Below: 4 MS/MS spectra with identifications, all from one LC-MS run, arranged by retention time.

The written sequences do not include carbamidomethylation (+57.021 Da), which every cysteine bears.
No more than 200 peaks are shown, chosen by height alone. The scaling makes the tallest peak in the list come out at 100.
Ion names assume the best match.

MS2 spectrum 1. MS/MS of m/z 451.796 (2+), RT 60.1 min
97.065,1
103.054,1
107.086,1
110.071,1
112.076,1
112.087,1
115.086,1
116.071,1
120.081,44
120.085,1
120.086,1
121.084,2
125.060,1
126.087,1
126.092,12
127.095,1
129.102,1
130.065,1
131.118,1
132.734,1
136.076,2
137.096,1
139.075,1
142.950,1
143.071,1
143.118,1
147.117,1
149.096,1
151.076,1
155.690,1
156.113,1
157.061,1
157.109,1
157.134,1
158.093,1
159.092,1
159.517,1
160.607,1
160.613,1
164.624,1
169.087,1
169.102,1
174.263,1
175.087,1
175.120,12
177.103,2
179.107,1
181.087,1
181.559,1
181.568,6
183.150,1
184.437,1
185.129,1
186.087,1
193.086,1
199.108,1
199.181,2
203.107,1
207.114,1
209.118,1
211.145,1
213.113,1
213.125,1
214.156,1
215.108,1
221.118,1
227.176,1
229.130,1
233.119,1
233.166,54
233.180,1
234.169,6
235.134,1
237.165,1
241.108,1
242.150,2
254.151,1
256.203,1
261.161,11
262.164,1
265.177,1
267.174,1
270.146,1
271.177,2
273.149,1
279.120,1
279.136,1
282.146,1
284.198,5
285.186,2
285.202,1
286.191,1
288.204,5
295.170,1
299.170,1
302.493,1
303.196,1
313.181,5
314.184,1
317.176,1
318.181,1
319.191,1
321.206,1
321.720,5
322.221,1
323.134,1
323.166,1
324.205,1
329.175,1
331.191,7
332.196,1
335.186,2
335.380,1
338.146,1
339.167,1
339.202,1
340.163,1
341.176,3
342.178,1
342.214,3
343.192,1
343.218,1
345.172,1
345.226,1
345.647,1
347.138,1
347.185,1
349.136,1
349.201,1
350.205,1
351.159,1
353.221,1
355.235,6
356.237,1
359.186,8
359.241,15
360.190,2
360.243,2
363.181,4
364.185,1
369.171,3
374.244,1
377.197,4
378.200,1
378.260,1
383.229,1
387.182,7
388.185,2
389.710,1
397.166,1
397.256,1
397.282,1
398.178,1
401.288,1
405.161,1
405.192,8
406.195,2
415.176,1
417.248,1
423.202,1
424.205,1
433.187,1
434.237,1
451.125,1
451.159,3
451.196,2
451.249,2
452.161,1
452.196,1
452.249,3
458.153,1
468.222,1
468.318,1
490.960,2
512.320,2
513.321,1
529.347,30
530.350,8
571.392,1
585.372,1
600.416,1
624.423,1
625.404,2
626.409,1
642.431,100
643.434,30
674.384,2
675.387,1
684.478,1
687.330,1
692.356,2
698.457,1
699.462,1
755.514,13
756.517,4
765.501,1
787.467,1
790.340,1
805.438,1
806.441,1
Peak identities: y1 (175.120) | y2 (288.204) | y3 (359.241) | y4 (529.347) | y4++ (265.177) | y5 (642.431) | y5++ (321.720) | y6 (755.514) | y6++ (378.260) | b2 (261.161) | b3 (374.244) | y1-H2O (157.109) | y1-NH3 (158.093) | y2-NH3 (271.177) | y3-NH3 (342.214) | y4-NH3 (512.320) | y5-NH3 (625.404) | a2 (233.166) | internal AL-CO (157.134) | internal AL (185.129) | internal IL-CO (199.181) | internal K[Acetyl]A-CO (214.156) | internal IL (227.176) | internal K[Acetyl]A (242.150) | internal LK[Acetyl]-CO (256.203) | internal LK[Acetyl] (284.198) | internal LK[Acetyl]A (355.235) | internal ILK[Acetyl] (397.282) | internal ILK[Acetyl]A (468.318) | imm. R-NH3 (112.087) | imm. F (120.081) | imm. K(ac)-NH3 (126.092) | imm. K(ac) (143.118) | imm. F isotope (121.084) | imm. K(ac)-NH3 isotope (127.095) | a2 isotope (234.169) | b2 isotope (262.164) | internal LK[Acetyl] isotope (285.202) | y5++ isotope (322.221) | y3-NH3 isotope (343.218) | internal LK[Acetyl]A isotope (356.237) | y3 isotope (360.243) | y4-NH3 isotope (513.321) | y4 isotope (530.350) | y5-NH3 isotope (626.409) | y5 isotope (643.434) | y6 isotope (756.517)
Ranking: {"FILK[Acetyl]ALR": "99%"}
Theoretical neutral mass: 901.5749 Da
Protein match: Calcium/calmodulin-dependent protein kinase II (CMK2, P22517)
Location: 285-291
Order taken from the database: none

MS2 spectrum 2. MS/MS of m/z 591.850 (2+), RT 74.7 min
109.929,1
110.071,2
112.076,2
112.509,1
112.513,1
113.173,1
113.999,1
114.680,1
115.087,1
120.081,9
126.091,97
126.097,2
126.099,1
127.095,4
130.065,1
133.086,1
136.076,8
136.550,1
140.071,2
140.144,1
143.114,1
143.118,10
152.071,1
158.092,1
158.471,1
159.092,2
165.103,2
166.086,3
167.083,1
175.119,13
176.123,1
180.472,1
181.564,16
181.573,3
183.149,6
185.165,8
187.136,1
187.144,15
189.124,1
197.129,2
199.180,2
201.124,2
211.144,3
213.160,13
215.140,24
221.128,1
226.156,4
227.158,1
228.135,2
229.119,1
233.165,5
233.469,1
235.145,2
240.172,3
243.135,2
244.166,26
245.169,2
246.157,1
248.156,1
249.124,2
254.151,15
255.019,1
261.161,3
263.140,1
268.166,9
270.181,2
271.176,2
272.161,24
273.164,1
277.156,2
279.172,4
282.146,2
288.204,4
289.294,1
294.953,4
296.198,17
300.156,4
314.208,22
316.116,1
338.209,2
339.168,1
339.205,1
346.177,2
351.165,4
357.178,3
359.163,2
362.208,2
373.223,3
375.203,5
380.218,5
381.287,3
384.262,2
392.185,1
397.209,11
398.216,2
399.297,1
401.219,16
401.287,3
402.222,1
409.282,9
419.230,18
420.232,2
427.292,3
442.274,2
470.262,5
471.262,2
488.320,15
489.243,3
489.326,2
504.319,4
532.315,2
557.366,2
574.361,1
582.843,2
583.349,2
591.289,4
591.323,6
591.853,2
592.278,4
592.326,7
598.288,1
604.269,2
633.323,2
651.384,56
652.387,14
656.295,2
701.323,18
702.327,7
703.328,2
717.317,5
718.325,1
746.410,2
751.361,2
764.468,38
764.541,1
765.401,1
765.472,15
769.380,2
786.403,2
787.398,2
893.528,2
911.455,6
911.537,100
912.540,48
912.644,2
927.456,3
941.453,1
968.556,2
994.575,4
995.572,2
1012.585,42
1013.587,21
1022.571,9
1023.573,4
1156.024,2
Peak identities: y1 (175.119) | y2 (288.204) | y3 (401.287) | y4 (488.320) | y5 (651.384) | y6 (764.468) | y7 (911.537) | y8 (1012.585) | b2 (272.161) | b3 (419.230) | b4 (532.315) | y1-NH3 (158.092) | y2-NH3 (271.176) | y3-NH3 (384.262) | y7-H2O (893.528) | y8-H2O (994.575) | b2-H2O (254.151) | b3-H2O (401.219) | a1 (143.118) | a2 (244.166) | a4 (504.319) | parent-H2O++ (582.843) | parent++ (591.853) | internal SL (201.124) | internal TF-CO (221.128) | internal FI-CO (233.165) | internal TF (249.124) | internal FI (261.161) | internal IY (277.156) | internal SLL-H2O (296.198) | internal SLL (314.208) | internal TFI (362.208) | imm. F (120.081) | imm. K(ac)-NH3 (126.091) | imm. Y (136.076) | imm. K(ac)-NH3 isotope (127.095) | y1 isotope (176.123) | a2 isotope (245.169) | b2 isotope (273.164) | b3-H2O isotope (402.222) | b3 isotope (420.232) | y4 isotope (489.326) | parent-H2O++ isotope (583.349) | y5 isotope (652.387) | y6 isotope (765.472) | y7 isotope (912.540) | y8-H2O isotope (995.572) | y8 isotope (1013.587)
Ranking: {"K[Acetyl]TFIYSLLR": "99%"}
Theoretical neutral mass: 1181.6808 Da
Protein match: Nucleoside transporter FUN26 (FUN26, P31381)
Location: 410-418
Order taken from the database: none

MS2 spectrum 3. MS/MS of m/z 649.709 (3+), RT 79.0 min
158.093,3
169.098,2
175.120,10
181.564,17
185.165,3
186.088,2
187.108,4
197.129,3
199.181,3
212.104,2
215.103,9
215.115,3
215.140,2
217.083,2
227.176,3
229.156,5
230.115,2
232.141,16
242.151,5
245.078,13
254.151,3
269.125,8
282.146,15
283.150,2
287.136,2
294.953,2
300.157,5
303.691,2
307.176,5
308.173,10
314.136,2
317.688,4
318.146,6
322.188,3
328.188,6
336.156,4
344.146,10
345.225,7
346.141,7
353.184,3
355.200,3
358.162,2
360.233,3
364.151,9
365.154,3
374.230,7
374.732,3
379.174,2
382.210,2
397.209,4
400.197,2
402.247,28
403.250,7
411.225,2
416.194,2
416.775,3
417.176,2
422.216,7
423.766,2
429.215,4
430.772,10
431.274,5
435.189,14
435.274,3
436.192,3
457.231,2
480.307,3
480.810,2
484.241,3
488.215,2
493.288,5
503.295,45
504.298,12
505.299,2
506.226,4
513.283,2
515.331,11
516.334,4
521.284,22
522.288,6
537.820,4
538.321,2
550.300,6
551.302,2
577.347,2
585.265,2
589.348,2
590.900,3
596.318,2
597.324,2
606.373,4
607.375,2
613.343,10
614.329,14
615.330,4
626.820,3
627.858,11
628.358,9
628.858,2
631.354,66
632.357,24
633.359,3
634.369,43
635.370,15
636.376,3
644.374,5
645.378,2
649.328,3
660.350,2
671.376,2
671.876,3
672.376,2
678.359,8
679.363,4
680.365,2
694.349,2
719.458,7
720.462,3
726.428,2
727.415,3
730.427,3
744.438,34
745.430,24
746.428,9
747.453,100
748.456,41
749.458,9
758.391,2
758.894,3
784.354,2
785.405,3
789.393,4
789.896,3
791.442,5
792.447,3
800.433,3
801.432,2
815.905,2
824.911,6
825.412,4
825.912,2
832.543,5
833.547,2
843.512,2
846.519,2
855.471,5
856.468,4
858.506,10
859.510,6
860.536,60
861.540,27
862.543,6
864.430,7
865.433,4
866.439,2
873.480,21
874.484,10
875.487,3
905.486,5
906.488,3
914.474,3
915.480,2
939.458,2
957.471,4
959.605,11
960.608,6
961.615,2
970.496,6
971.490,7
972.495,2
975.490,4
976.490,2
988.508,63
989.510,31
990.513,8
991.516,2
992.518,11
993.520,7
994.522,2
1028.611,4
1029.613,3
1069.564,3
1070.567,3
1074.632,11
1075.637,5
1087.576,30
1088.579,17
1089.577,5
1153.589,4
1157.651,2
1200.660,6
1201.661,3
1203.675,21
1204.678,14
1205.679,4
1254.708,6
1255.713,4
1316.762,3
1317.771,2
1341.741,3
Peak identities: y1 (175.120) | y2 (232.141) | y3 (345.225) | y4 (402.247) | y5 (503.295) | y6 (631.354) | y7 (744.438) | y8 (873.480) | y9 (988.508) | y10 (1087.576) | y11 (1200.660) | b2 (308.173) | b3 (422.216) | b4 (521.284) | b5 (634.369) | b5++ (317.688) | b6 (747.453) | b6++ (374.230) | b7 (860.536) | b7++ (430.772) | b8 (959.605) | b8++ (480.307) | b9 (1074.632) | b9++ (537.820) | b10 (1203.675) | b11 (1316.762) | y1-NH3 (158.093) | y2-NH3 (215.115) | y6-H2O (613.343) | y6-NH3 (614.329) | y6-H2O++ (307.176) | y7-H2O (726.428) | y7-NH3 (727.415) | y8-H2O (855.471) | y9-H2O (970.496) | y9-NH3 (971.490) | y10-H2O (1069.564) | b6-NH3 (730.427) | b7-NH3 (843.512) | a4 (493.288) | a5 (606.373) | a6 (719.458) | a7 (832.543) | internal VD-CO (187.108) | internal LL-CO (199.181) | internal QT-H2O (212.104) | internal VD (215.103) | internal DE-CO (217.083) | internal LL (227.176) | internal QT (230.115) | internal IQ (242.151) | internal DE (245.078) | internal QTG-H2O (269.125) | internal QTG (287.136) | internal IVD (328.188) | internal VDE (344.146) | internal DEI (358.162) | internal IVDE (457.231) | b6++ isotope (374.732) | y4 isotope (403.250) | b7++ isotope (431.274) | b8++ isotope (480.810) | y5 isotope (504.298) | y5 2nd isotope (505.299) | b4 isotope (522.288) | b9++ isotope (538.321) | a5 isotope (607.375) | y6-NH3 isotope (615.330) | y6 isotope (632.357) | y6 2nd isotope (633.359) | b5 isotope (635.370) | b5 2nd isotope (636.376) | a6 isotope (720.462) | b6 isotope (748.456) | b6 2nd isotope (749.458) | a7 isotope (833.547) | y8-H2O isotope (856.468) | b7 isotope (861.540) | b7 2nd isotope (862.543) | y8 isotope (874.484) | y8 2nd isotope (875.487) | b8 isotope (960.608) | b8 2nd isotope (961.615) | y9-NH3 isotope (972.495) | y9 isotope (989.510) | y9 2nd isotope (990.513) | y9 3rd isotope (991.516) | y10-H2O isotope (1070.567) | b9 isotope (1075.637) | y10 isotope (1088.579) | y10 2nd isotope (1089.577) | y11 isotope (1201.661) | b10 isotope (1204.678) | b10 2nd isotope (1205.679) | b11 isotope (1317.771)
Ranking: {"K[Acetyl]HNVLLIVDEIQTGIGR": "98%"}
Theoretical neutral mass: 1946.0949 Da
Protein match: Ornithine aminotransferase (CAR2, P07991)
Location: 233-249
Order taken from the database: K1-H2

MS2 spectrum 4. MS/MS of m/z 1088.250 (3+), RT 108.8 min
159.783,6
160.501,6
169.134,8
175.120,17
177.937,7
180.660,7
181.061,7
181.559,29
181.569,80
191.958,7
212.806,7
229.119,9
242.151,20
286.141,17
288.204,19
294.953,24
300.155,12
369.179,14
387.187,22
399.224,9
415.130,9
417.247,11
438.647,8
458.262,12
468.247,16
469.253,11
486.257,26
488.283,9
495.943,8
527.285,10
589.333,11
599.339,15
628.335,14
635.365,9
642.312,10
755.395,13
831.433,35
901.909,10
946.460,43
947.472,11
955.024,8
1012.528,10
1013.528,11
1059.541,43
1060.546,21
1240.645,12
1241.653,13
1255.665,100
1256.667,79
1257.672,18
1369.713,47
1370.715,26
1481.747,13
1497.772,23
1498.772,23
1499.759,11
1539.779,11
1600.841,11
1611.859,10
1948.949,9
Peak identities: y1 (175.120) | y2 (288.204) | y3 (417.247) | y4 (488.283) | y5 (589.333) | y7 (831.433) | y8 (946.460) | y9 (1059.541) | y11 (1255.665) | y11++ (628.335) | y12 (1369.713) | y13 (1497.772) | b2 (286.141) | b3 (387.187) | b4 (486.257) | b5 (599.339) | b9 (1012.528) | b11 (1240.645) | b14 (1539.779) | b3-H2O (369.179) | b4-H2O (468.247) | a4 (458.262) | internal DL (229.119) | internal LQ (242.151) | internal DLA (300.155) | internal IGDL (399.224) | y8 isotope (947.472) | b9 isotope (1013.528) | y9 isotope (1060.546) | b11 isotope (1241.653) | y11 isotope (1256.667) | y11 2nd isotope (1257.672) | y12 isotope (1370.715) | y13 isotope (1498.772)
Ranking: {"K[Acetyl]DTVIGDLQLDLADLLQNPVLDNQTAELR": "98%"}
Theoretical neutral mass: 3261.7093 Da
Protein match: Tricalbin-3 (TCB3, Q03640)
Location: 572-600
Order taken from the database: K1-D2, G6-Q9, L10-D11, L12-D14, P19-V20, N23-Q24

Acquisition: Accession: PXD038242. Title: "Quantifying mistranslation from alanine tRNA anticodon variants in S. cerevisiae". The sample was prepared from Saccharomyces cerevisiae. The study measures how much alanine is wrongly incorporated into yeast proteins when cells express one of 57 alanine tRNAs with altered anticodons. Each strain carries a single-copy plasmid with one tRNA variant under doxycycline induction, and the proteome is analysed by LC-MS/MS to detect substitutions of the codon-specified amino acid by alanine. The sample: material: cells; medium: medium lacking leucine and uracil. Proteolysis: trypsin. How were the spectra acquired? On Orbitrap Eclipse, using HCD.